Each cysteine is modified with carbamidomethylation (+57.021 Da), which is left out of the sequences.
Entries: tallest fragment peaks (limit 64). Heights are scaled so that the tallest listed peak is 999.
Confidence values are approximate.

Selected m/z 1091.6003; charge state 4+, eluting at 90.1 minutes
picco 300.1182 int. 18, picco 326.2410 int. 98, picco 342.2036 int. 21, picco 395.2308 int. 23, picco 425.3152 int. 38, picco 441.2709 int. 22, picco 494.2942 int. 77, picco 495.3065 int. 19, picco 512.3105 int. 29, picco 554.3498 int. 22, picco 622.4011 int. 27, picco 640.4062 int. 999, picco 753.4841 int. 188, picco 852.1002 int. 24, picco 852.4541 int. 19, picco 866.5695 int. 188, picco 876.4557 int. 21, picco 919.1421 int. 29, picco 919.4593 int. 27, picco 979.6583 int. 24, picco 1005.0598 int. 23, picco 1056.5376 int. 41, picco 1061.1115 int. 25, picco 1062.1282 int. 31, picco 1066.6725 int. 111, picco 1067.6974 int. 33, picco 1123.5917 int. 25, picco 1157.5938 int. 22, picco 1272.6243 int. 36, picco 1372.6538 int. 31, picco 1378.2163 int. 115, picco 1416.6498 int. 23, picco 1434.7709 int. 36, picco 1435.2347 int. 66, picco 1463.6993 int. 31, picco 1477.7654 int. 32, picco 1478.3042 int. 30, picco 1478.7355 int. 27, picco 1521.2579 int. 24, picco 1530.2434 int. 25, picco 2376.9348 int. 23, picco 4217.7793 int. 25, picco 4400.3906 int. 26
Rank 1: VLIVEPEGIKKEHTFSSLLCASDAELSETLSLLLPPTVVK (confidence 0.90)
Mass error: +1.7 ppm | Measured neutral mass: 4362.372 Da
Identified fragments:
picco 300.1182 int. 18 "?", picco 326.2410 int. 98 "b_3", picco 342.2036 int. 21 "int(IVE)", picco 395.2308 int. 23 "int(PPTV)", picco 425.3152 int. 38 "b_4", picco 441.2709 int. 22 "?", picco 494.2942 int. 77 "int(PPTVV)", picco 495.3065 int. 19 "?", picco 512.3105 int. 29 "?", picco 554.3498 int. 22 "b_5", picco 622.4011 int. 27 "y_6-H2O", picco 640.4062 int. 999 "y_6", picco 753.4841 int. 188 "y_7", picco 852.1002 int. 24 "b_23^3+", picco 852.4541 int. 19 "?", picco 866.5695 int. 188 "y_8", picco 876.4557 int. 21 "?", picco 919.1421 int. 29 "?", picco 919.4593 int. 27 "?", picco 979.6583 int. 24 "y_9", picco 1005.0598 int. 23 "?", picco 1056.5376 int. 41 "?", picco 1061.1115 int. 25 "b_19^2+", picco 1062.1282 int. 31 "?", picco 1066.6725 int. 111 "y_10", picco 1067.6974 int. 33 "?", picco 1123.5917 int. 25 "?", picco 1157.5938 int. 22 "?", picco 1272.6243 int. 36 "?", picco 1372.6538 int. 31 "?", picco 1378.2163 int. 115 "?", picco 1416.6498 int. 23 "?", picco 1434.7709 int. 36 "?", picco 1435.2347 int. 66 "?", picco 1463.6993 int. 31 "?", picco 1477.7654 int. 32 "b_27^2+", picco 1478.3042 int. 30 "?", picco 1478.7355 int. 27 "?", picco 1521.2579 int. 24 "?", picco 1530.2434 int. 25 "?", picco 2376.9348 int. 23 "?", picco 4217.7793 int. 25 "?", picco 4400.3906 int. 26 "?"

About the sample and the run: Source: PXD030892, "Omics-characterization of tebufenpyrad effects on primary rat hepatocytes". The sample analysed here came from Rattus norvegicus. Cells lysed in IP lysis buffer; media proteins acetone-precipitated; urea denaturation, TCEP reduction, iodoacetamide alkylation, trypsin digestion, C18 tip desalting; LC-MS/MS on Q Exactive. Sample conditions: treatment: vehicle (DMSO); dose: 0 µM (1% DMSO); time: 24 h. Proteolysis was carried out with trypsin. Instrument: Q Exactive.